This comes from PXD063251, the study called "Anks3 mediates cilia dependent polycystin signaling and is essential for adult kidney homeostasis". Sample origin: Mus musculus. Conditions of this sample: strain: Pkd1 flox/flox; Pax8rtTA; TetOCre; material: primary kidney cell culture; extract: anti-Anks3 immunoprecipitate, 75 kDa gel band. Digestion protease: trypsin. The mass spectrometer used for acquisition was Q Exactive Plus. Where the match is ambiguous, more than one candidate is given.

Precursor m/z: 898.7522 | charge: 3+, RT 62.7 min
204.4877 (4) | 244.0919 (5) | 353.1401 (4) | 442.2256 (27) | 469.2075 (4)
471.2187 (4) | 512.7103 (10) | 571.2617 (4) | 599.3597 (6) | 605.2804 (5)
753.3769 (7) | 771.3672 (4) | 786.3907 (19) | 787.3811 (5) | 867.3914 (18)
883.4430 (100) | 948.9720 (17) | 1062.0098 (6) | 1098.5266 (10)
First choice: DQPDGTSLSPAQSPSQSQPPAAC(cam)TPR(me), very weak, 35%; else another sequence or form, moderate, 65%
Neutral mass: 2693.235 Da
Labelled peaks:
* 244.0919 = b2
* 442.2256 = y8++
* 605.2804 = y11-NH3++
* 786.3907 = y7
* 883.4430 = y8
* 1098.5266 = y10